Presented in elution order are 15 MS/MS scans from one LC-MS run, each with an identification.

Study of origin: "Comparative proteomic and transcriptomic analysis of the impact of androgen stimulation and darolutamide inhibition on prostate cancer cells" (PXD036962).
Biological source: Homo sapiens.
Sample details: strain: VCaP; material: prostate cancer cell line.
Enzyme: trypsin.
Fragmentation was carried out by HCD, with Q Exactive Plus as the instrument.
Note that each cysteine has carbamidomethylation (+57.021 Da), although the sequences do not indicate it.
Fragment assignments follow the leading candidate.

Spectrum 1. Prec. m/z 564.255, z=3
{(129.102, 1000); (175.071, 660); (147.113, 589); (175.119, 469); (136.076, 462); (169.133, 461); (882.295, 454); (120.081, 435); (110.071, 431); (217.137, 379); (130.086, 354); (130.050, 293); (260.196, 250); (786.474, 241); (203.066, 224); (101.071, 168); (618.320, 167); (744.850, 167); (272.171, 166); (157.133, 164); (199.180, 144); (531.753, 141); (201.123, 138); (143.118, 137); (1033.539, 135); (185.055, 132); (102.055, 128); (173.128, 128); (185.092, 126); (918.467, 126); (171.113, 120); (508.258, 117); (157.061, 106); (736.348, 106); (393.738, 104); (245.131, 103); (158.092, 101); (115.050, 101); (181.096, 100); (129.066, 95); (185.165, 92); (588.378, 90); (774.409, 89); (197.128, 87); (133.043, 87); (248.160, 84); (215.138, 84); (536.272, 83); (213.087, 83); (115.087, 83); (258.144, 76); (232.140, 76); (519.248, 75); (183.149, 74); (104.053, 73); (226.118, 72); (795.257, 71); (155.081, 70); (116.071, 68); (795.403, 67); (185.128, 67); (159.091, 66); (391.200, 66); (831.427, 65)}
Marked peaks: 110.071 is Imm-H; 129.102 is y1-H2O+; 130.086 is y1-NH3+; 133.043 is Imm-C(cam); 147.113 is y1+; 175.071 is a2+; 185.055 is b2-H2O+; 203.066 is b2+; 260.196 is y2+; 393.738 is y7++; 588.378 is y5+; 744.850 is y13++; 786.474 is y7+; 1033.539 is y9+
Possible identities:
  DSGTCHSCPTNTILK [0.90]
PTMs: only the fixed ones
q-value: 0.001
Protein: Endosome/lysosome-associated apoptosis and autophagy regulator 1 (ELAPOR1, Q6UXG2)
Protein's organism: Homo sapiens
Order not shown by the fragments: D1-S2, G3-H6, S7-C8, P9-T10, N11-I13

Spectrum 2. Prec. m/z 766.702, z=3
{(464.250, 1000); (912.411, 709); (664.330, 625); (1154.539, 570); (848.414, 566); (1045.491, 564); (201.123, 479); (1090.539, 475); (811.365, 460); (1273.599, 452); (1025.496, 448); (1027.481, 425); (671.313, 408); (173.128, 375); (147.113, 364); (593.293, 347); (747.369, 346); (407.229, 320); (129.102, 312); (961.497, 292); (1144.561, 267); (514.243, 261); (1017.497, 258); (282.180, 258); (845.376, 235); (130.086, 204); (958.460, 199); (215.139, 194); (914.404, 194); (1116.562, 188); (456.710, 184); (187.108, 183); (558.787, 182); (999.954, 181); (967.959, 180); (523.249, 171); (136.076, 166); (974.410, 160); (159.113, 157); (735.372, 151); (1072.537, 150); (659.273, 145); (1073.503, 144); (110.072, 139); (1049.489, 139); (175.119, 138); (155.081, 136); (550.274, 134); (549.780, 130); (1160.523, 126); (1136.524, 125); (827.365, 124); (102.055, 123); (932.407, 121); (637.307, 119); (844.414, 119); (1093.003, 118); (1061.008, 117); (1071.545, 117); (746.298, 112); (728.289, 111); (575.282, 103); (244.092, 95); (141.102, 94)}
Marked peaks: 102.055 is Imm-E; 129.102 is y1-H2O+; 130.086 is y1-NH3+; 136.076 is Imm-Y; 147.113 is y1+; 155.081 is int GP; 159.113 is int SV-CO; 173.128 is a2+; 187.108 is int SV; 201.123 is b2+; 215.139 is int LT; 244.092 is int EN; 282.180 is b3-H2O+; 407.229 is y3+; 456.710 is y8++; 464.250 is y4+; 514.243 is b10-H2O++; 523.249 is b10++; 575.282 is y5-H2O+; 593.293 is y5+; 637.307 is b12++; 664.330 is y6+; 747.369 is y7-CH4SO+; 811.365 is y7+; 844.414 is b8+; 848.414 is y8-CH4SO+; 912.411 is y8+; 958.460 is b9+; 961.497 is y9-CH4SO+; 967.959 is y18-CH4SO++; 999.954 is y18++; 1017.497 is a10+; 1025.496 is y9+; 1027.481 is b10-H2O+; 1045.491 is b10+; 1049.489 is y19++; 1061.008 is y20-CH4SO++; 1090.539 is y10-CH4SO+; 1093.003 is y20++; 1116.562 is a11+; 1136.524 is y10-H2O+; 1144.561 is b11+; 1154.539 is y10+; 1273.599 is b12+
Possible identities:
  LSVSGRDENSVELTM[+15.9949]AEGPYK [0.99]
PTMs: oxidation on M15
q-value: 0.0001
Protein: Neutral alpha-glucosidase AB (GANAB, Q14697)
Protein's organism: Homo sapiens
Order not shown by the fragments: S4-E8, P19-Y20

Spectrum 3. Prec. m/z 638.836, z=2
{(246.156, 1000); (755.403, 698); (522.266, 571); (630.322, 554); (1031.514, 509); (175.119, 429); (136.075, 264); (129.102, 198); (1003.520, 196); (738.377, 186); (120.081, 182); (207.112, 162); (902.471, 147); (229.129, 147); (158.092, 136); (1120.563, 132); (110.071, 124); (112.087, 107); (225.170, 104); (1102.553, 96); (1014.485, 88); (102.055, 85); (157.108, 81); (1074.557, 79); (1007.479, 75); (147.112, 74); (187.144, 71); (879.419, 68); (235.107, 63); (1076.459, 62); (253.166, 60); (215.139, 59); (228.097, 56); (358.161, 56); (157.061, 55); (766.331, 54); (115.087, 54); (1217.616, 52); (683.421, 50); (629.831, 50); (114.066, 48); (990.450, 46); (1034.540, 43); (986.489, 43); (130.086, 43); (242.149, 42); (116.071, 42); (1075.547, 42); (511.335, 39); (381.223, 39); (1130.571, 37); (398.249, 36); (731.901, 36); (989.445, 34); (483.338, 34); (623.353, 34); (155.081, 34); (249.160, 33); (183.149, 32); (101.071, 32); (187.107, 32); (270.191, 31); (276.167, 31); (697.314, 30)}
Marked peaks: 101.071 is Imm-Q; 102.055 is Imm-E; 112.087 is Imm-R-NH3; 120.081 is Imm-F; 157.108 is y1-H2O+; 158.092 is y1-NH3+; 175.119 is y1+; 229.129 is y2-NH3+; 242.149 is int LQ; 246.156 is y2+; 253.166 is b2-NH3+; 270.191 is b2+; 358.161 is int IED; 381.223 is b3-NH3+; 398.249 is b3+; 483.338 is a4+; 511.335 is b4+; 522.266 is y4+; 623.353 is b5-NH3+; 629.831 is precursor-H2O++; 630.322 is precursor-NH3++; 738.377 is b6-NH3+; 755.403 is b6+; 766.331 is y6+; 879.419 is y7+; 902.471 is b7+; 990.450 is y8-NH3+; 1003.520 is a8+; 1007.479 is y8+; 1014.485 is b8-NH3+; 1031.514 is b8+; 1074.557 is a9+; 1102.553 is b9+; 1120.563 is y9+
Possible identities:
  RLQIEDFEAR [0.99]
PTMs: none
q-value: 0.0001
Protein: NADH dehydrogenase [ubiquinone] 1 alpha subcomplex subunit 13 (NDUFA13, Q9P0J0)
Protein's organism: Homo sapiens
Order not shown by the fragments: E5-D6

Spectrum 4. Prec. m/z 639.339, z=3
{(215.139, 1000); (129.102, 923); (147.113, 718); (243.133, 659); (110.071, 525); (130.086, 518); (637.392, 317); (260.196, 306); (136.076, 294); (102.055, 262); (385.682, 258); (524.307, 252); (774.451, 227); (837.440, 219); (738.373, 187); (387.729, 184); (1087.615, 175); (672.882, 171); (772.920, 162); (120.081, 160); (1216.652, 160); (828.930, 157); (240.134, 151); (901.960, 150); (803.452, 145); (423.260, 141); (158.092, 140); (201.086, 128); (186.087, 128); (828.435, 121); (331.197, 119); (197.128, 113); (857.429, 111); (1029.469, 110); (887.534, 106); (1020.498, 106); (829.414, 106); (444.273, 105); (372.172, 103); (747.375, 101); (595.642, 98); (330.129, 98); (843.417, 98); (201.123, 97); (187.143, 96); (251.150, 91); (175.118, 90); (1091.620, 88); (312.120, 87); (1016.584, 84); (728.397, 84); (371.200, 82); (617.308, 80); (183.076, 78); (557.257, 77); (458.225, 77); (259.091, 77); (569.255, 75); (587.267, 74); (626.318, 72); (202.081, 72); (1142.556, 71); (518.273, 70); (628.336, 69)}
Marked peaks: 102.055 is Imm-E; 110.071 is Imm-H; 129.102 is y1-H2O+; 130.086 is y1-NH3+; 136.076 is Imm-Y; 147.113 is y1+; 183.076 is int EA-H2O; 201.086 is int EA; 215.139 is a2+; 243.133 is b2+; 251.150 is int LH; 259.091 is int EE; 260.196 is y2+; 312.120 is int EEA-H2O; 330.129 is int EEA; 372.172 is b3+; 387.729 is y6++; 423.260 is y3+; 444.273 is y7++; 458.225 is int EAEK; 524.307 is y4+; 637.392 is y5+; 672.882 is y11++; 728.397 is y12-H2O++; 738.373 is b13-H2O++; 747.375 is b13++; 772.920 is y13++; 774.451 is y6+; 828.435 is y14-H2O++; 828.930 is y14-NH3++; 837.440 is y14++; 887.534 is y7+; 901.960 is y15++; 1016.584 is y8+; 1029.469 is b9+; 1087.615 is y9+; 1142.556 is b10+; 1216.652 is y10+
Possible identities:
  LEEAEKEAELHLTYLK [0.99]
PTMs: none
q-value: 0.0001
Protein: RING finger protein 214 (RNF214, Q8ND24)
Protein's organism: Homo sapiens
Order not shown by the fragments: A4-E5

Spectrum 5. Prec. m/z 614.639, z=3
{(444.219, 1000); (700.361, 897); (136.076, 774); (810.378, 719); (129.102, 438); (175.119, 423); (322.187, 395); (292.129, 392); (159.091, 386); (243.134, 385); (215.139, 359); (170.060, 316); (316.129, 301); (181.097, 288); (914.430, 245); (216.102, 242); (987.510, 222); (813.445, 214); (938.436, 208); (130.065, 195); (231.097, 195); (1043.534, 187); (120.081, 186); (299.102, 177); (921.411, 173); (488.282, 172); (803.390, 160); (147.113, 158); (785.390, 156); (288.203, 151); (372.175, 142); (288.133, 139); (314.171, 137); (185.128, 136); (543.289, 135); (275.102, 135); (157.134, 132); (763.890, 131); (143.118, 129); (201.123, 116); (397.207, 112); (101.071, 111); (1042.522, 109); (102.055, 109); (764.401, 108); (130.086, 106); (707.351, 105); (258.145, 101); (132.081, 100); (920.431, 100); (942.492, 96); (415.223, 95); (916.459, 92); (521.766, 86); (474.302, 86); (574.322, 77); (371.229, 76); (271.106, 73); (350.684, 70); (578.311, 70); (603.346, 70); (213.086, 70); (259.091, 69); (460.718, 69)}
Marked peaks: 101.071 is Imm-Q; 102.055 is Imm-E; 159.091 is Imm-W; 175.119 is y1+; 288.133 is a2+; 316.129 is b2+; 371.229 is int ELK; 372.175 is int EIE; 444.219 is y4+; 521.766 is y9++; 543.289 is y5+; 578.311 is y10++; 707.351 is y12++; 763.890 is y13++; 785.390 is y7+; 914.430 is y8+; 1042.522 is y9+
Possible identities:
  WEIEELKENQVPGDR [0.99]
PTMs: none
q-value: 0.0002
Protein: Calmegin (CLGN, O14967)
Protein's organism: Homo sapiens
Order not shown by the fragments: W1-E2, N9-Q10, P12-D14
Probably mixed in: LATELPDAELR, 2+, precursor 614.33. Ions: 185.128 is b2+; 288.203 is y2+; 488.282 is y4+; 700.361 is y6+; 813.445 is y7+; 942.492 is y8+; 1043.534 is y9+

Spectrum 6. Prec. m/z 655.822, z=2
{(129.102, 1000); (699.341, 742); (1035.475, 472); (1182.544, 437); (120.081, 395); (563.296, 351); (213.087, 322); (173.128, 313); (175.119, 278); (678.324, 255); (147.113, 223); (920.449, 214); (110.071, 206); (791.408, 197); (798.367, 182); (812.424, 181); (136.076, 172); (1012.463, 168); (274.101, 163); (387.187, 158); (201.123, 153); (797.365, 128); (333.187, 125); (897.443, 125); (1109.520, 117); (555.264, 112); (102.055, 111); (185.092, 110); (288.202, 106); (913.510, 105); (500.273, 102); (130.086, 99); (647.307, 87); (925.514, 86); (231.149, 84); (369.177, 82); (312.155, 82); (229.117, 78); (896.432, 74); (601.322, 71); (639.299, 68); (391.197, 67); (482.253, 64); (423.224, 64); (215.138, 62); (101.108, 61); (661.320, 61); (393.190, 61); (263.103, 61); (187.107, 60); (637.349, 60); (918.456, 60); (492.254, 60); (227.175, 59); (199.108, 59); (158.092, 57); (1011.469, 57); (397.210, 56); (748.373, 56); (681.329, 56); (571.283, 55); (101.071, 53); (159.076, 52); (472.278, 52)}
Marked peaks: 101.108 is a1+; 102.055 is Imm-E; 120.081 is Imm-F; 158.092 is y1-NH3+; 175.119 is y1+; 391.197 is b3+; 393.190 is y3+; 492.254 is y4+; 563.296 is y5+; 647.307 is precursor-NH3++; 678.324 is y6+; 791.408 is y7+; 918.456 is b8+; 920.449 is y8+; 1035.475 is y9+; 1182.544 is y10+
Possible identities:
  KFDELDAVMSR [0.99]
PTMs: none
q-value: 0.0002
Protein: MARVEL domain-containing protein 2 (MARVELD2, Q8N4S9)
Protein's organism: Homo sapiens
Order not shown by the fragments: M9-S10

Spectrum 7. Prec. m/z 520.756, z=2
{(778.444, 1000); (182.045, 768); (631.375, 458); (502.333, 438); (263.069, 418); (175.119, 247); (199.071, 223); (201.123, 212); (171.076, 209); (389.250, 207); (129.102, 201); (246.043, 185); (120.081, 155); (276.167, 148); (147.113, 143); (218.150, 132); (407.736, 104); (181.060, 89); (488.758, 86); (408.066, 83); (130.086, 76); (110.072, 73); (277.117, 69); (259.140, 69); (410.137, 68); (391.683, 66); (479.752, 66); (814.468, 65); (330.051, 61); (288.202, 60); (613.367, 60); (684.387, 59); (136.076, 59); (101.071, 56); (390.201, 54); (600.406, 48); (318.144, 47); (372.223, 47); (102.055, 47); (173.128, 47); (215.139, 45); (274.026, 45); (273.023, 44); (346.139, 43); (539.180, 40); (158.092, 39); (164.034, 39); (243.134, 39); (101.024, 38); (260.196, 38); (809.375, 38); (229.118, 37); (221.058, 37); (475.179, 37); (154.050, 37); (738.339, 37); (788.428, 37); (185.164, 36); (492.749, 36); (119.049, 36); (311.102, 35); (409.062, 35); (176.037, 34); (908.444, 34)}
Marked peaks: 102.055 is Imm-E; 120.081 is Imm-F; 158.092 is y1-NH3+; 175.119 is y1+; 199.071 is b2-CH4SO+; 215.139 is int LT; 243.134 is int EI; 259.140 is y2-NH3+; 263.069 is b2+; 276.167 is y2+; 277.117 is int FE; 346.139 is b3-CH4SO+; 372.223 is y3-NH3+; 389.250 is y3+; 390.201 is int FEI; 410.137 is b3+; 475.179 is b4-CH4SO+; 488.758 is precursor-CH4SO++; 502.333 is y4+; 539.180 is b4+; 613.367 is y5-H2O+; 631.375 is y5+; 778.444 is y6+
Possible identities:
  DM[+15.9949]FEILTR [0.99]
PTMs: oxidation on M2
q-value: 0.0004
Protein: Myotubularin (MTM1, Q13496)
Protein's organism: Homo sapiens
Order not shown by the fragments: D1-M2

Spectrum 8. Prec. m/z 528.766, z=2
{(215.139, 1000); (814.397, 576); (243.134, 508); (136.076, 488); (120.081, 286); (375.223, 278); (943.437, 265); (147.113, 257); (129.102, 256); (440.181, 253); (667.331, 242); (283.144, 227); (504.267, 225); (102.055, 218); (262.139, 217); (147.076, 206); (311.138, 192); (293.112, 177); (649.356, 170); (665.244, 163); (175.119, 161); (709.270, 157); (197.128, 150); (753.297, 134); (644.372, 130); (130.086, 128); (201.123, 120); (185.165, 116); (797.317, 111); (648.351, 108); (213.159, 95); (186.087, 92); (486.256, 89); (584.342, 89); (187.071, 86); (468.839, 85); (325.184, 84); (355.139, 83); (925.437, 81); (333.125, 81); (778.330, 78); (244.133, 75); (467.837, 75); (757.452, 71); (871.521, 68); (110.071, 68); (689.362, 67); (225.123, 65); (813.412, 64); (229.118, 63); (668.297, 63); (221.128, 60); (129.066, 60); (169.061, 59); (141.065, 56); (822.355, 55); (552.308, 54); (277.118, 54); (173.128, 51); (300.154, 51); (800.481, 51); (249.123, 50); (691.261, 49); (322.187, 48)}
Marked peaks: 102.055 is Imm-E; 120.081 is Imm-F; 129.102 is y1-H2O+; 130.086 is y1-NH3+; 136.076 is Imm-Y; 147.113 is y1+; 201.123 is int LD-CO; 215.139 is a2+; 225.123 is b2-H2O+; 229.118 is int LD; 243.134 is b2+; 249.123 is int EF-CO; 262.139 is y2+; 277.118 is int EF; 283.144 is int FY-CO; 293.112 is int YE; 311.138 is int FY; 375.223 is y3+; 440.181 is int EFY; 486.256 is y4-H2O+; 504.267 is y4+; 667.331 is y5+; 814.397 is y6+; 925.437 is y7-H2O+; 943.437 is y7+
Possible identities:
  IEFYELDK [0.99]
PTMs: none
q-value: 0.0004
Protein: Phosphomannomutase 2 (PMM2, O15305)
Protein's organism: Homo sapiens
Order not shown by the fragments: none

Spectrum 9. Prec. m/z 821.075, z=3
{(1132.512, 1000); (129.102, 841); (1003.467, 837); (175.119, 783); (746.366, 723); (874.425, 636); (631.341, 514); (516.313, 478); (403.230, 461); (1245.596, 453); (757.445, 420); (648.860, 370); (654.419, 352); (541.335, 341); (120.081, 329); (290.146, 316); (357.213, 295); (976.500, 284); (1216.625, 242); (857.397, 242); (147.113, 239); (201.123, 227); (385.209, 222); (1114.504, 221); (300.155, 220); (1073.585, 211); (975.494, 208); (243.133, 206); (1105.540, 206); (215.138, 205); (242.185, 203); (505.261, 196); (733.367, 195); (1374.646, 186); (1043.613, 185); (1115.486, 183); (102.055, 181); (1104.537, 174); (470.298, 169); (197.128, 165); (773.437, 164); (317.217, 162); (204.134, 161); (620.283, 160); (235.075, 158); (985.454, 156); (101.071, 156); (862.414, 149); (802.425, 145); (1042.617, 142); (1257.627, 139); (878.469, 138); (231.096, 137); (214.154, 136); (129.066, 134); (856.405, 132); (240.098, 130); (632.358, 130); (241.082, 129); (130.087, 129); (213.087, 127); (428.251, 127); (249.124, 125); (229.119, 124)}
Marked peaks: 101.071 is Imm-Q; 102.055 is Imm-E; 175.119 is y1+; 201.123 is int DI-CO; 213.087 is int TE-H2O; 215.138 is int EI-CO; 229.119 is int DI; 231.096 is int TE; 242.185 is b2+; 243.133 is int EI; 290.146 is y2+; 300.155 is int DIA; 357.213 is b3+; 403.230 is y3+; 428.251 is int KDIA; 470.298 is b4+; 516.313 is y4+; 541.335 is b5+; 631.341 is y5+; 654.419 is b6+; 746.366 is y6+; 857.397 is y7-NH3+; 874.425 is y7+; 985.454 is y8-H2O+; 1003.467 is y8+; 1114.504 is y9-H2O+; 1115.486 is y9-NH3+; 1132.512 is y9+; 1216.625 is b11+; 1245.596 is y10+; 1374.646 is y11+
Possible identities:
  LKDIALGM[+15.9949]QTEIEEQDDILDR [0.99]
PTMs: oxidation on M8
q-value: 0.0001
Protein: Synaptosomal-associated protein 29 (SNAP29, O95721)
Protein's organism: Homo sapiens
Order not shown by the fragments: L1-K2, G7-T10

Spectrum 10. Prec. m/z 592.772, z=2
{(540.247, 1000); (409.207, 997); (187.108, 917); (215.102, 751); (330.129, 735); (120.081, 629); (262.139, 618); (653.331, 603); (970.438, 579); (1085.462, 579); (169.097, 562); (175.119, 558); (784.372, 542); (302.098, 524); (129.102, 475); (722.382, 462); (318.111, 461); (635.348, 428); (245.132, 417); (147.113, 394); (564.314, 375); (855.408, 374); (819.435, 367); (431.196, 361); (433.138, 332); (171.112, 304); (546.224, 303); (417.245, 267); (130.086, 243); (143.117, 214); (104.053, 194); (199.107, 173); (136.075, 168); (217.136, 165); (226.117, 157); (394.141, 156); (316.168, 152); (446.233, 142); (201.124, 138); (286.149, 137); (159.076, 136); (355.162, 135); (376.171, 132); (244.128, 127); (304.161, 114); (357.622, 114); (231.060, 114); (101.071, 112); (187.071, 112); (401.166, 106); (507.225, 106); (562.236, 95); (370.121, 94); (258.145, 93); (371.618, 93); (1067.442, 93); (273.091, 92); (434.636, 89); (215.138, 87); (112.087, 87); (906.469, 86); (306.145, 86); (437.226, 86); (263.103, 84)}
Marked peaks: 104.053 is Imm-M; 120.081 is Imm-F; 129.102 is y1-H2O+; 130.086 is y1-NH3+; 147.113 is y1+; 159.076 is int DA-CO; 187.071 is int DA; 187.108 is a2+; 215.102 is b2+; 217.136 is int ML-CO; 231.060 is int DD; 244.128 is y2-H2O+; 245.132 is int ML; 262.139 is y2+; 263.103 is int FD; 302.098 is int DDA; 316.168 is int AML; 318.111 is int DAM; 330.129 is b3+; 376.171 is int MLM; 394.141 is int MFD; 401.166 is b4+; 409.207 is y3+; 431.196 is int DAML; 433.138 is int DDAM; 507.225 is int LMFD; 540.247 is y4+; 653.331 is y5+; 784.372 is y6+; 855.408 is y7+; 970.438 is y8+; 1067.442 is y9-H2O+; 1085.462 is y9+
Possible identities:
  VDDAMLMFDK [0.99]
PTMs: none
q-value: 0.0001
Protein: RNA-binding protein Musashi homolog 1 (MSI1, O43347)
Protein's organism: Homo sapiens
Order not shown by the fragments: none

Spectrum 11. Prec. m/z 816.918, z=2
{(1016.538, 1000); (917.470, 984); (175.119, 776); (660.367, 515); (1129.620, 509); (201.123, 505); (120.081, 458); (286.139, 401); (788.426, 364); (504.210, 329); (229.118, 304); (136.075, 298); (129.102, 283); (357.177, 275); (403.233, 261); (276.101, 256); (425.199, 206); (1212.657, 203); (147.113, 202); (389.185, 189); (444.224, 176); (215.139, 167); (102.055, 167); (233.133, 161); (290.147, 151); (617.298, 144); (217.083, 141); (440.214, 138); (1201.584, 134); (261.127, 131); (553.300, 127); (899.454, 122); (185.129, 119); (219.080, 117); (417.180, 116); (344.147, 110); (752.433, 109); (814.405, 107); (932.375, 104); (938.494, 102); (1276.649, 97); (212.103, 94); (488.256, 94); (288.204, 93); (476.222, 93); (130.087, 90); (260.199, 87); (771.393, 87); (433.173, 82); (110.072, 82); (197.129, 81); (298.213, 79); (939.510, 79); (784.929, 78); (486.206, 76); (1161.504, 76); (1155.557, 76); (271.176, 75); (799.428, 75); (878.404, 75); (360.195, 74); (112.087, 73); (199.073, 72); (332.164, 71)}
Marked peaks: 102.055 is Imm-E; 112.087 is Imm-R-NH3; 175.119 is y1+; 201.123 is a2+; 219.080 is int AM[+15.9949]; 229.118 is b2+; 233.133 is int M[+15.9949]I-CO; 261.127 is int M[+15.9949]I; 276.101 is int GAM[+15.9949]; 286.139 is b3+; 290.147 is y2+; 332.164 is int AM[+15.9949]I; 357.177 is b4+; 360.195 is int M[+15.9949]IV; 389.185 is int LGAM[+15.9949]; 403.233 is y3+; 440.214 is b5-CH4SO+; 486.206 is b5-H2O+; 504.210 is b5+; 553.300 is b6-CH4SO+; 617.298 is b6+; 660.367 is y6+; 771.393 is y7-NH3+; 788.426 is y7+; 899.454 is y8-H2O+; 917.470 is y8+; 1016.538 is y9+; 1129.620 is y10+; 1212.657 is y11-CH4SO+; 1276.649 is y11+
Possible identities:
  DLGAM[+15.9949]IVEQGTVLDR [0.99]
PTMs: oxidation on M5
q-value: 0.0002
Protein: Syntaxin-16 (STX16, O14662)
Protein's organism: Homo sapiens
Order not shown by the fragments: D1-L2, G10-V12

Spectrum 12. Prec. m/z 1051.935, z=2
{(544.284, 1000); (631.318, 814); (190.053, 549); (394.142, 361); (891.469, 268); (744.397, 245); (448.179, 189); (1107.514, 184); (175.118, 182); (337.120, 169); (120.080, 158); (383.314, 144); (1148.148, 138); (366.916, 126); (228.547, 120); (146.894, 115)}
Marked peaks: 120.080 is Imm-F; 175.118 is y1+; 190.053 is b1+; 337.120 is b2+; 394.142 is b3+; 544.284 is y6+; 631.318 is y7+; 744.397 is y8+; 891.469 is y9+
Possible identities:
  [+42.0106]-M[+15.9949]FGAGDEDDTDFLSPSGGAR [0.90]
PTMs: acetylation on the N-terminus and oxidation on M1
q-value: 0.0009
Protein: FK506-binding protein 15 (FKBP15, Q5T1M5)
Protein's organism: Homo sapiens
Order not shown by the fragments: A4-D11, P15-A19

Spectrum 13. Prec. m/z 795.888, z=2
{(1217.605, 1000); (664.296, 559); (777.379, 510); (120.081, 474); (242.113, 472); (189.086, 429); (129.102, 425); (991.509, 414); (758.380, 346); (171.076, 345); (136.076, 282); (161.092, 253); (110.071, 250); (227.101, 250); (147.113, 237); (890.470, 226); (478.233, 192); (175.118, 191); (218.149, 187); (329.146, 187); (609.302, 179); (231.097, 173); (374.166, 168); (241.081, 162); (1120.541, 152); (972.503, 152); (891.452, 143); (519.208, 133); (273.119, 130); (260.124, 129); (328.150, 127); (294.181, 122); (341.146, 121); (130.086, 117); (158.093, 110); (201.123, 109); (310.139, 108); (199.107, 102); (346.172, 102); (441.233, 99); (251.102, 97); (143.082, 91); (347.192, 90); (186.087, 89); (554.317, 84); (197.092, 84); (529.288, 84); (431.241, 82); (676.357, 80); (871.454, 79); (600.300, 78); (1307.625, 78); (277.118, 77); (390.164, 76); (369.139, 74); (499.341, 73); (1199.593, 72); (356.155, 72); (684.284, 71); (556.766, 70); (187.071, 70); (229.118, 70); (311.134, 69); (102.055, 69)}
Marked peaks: 102.055 is Imm-E; 129.102 is y1-H2O+; 130.086 is y1-NH3+; 147.113 is y1+; 158.093 is int AN-CO; 161.092 is a2+; 171.076 is b2-H2O+; 186.087 is int AN; 187.071 is int GE; 189.086 is b2+; 199.107 is int PE-CO; 201.123 is y2-NH3+; 218.149 is y2+; 227.101 is int PE; 231.097 is int ET; 242.113 is b3-H2O+; 260.124 is b3+; 273.119 is int SAN; 310.139 is int PET-H2O; 328.150 is int PET; 341.146 is int NPE; 346.172 is a4+; 347.192 is y3+; 356.155 is b4-H2O+; 374.166 is b4+; 441.233 is int PETL; 478.233 is y4+; 554.317 is int PETLL; 600.300 is y11-H2O++; 609.302 is y11++; 664.296 is y6+; 684.284 is b7-NH3+; 777.379 is y7+; 890.470 is y8+; 991.509 is y9+; 1120.541 is y10+; 1199.593 is y11-H2O+; 1217.605 is y11+
Possible identities:
  TSANPETLLGEMEAK [0.99]
PTMs: none
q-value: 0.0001
Protein: Regulator of nonsense transcripts 3A (UPF3A, Q9H1J1)
Protein's organism: Homo sapiens
Order not shown by the fragments: T1-S2, G10-E11

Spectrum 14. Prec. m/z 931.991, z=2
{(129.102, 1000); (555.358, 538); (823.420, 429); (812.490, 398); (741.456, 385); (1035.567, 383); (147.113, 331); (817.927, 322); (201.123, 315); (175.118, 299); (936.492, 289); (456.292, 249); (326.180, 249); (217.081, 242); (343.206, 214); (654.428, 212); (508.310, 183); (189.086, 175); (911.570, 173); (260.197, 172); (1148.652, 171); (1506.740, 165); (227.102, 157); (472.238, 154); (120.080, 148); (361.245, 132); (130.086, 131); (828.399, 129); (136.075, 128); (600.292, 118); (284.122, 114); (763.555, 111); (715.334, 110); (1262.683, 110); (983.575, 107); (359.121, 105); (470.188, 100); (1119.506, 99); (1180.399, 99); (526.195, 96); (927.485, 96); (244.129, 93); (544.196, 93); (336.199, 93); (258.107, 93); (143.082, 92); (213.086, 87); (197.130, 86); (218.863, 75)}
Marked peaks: 120.080 is Imm-F; 129.102 is y1-H2O+; 130.086 is y1-NH3+; 147.113 is y1+; 201.123 is a2+; 260.197 is y2+; 359.121 is int DEN; 361.245 is y3+; 472.238 is b4+; 508.310 is y4+; 715.334 is b6+; 817.927 is y14++; 823.420 is y7+; 828.399 is b7+; 927.485 is b8+; 936.492 is y8+; 1035.567 is y9+; 1148.652 is y10+; 1262.683 is y11+; 1506.740 is y13+
Possible identities:
  DIKDENIVIAEDFTIK [0.99]
PTMs: none
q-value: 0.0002
Protein: PAS domain-containing serine/threonine-protein kinase (PASK, Q96RG2)
Protein's organism: Homo sapiens
Order not shown by the fragments: D1-I2, A10-D12

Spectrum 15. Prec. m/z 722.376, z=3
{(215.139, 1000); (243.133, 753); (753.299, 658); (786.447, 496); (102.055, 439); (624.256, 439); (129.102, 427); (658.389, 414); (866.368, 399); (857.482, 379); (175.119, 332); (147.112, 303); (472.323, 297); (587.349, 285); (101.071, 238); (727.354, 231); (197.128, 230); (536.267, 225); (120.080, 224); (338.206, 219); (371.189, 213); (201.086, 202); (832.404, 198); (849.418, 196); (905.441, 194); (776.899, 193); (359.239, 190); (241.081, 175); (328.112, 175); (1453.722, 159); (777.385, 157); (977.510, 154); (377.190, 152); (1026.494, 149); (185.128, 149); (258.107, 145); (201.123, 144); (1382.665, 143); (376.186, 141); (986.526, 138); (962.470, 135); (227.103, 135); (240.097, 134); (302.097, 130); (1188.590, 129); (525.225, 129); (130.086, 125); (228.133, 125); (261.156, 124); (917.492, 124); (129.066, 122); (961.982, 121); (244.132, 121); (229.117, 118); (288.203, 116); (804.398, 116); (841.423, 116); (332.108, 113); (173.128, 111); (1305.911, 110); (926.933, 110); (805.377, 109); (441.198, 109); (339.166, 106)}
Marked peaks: 101.071 is Imm-Q; 102.055 is a1+; 120.080 is Imm-F; 129.102 is y1-H2O+; 130.086 is y1-NH3+; 147.112 is y1+; 215.139 is a2+; 243.133 is b2+; 244.132 is y2-NH3+; 261.156 is y2+; 338.206 is b3-H2O+; 371.189 is int LEQ; 536.267 is y5+; 727.354 is y13++; 776.899 is y14++; 832.404 is y8-NH3+; 849.418 is y8+; 905.441 is y16++; 961.982 is y17++; 977.510 is y9+; 1188.590 is b10+; 1382.665 is y12+; 1453.722 is y13+
Possible identities:
  ELLEQVAEFEKAEITSSNK [0.90]
PTMs: none
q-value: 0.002
Protein: Leucine zipper transcription factor-like protein 1 (LZTFL1, Q9NQ48)
Protein's organism: Homo sapiens
Order not shown by the fragments: E1-L2, E4-Q5, E8-E10, A12-I14, T15-S17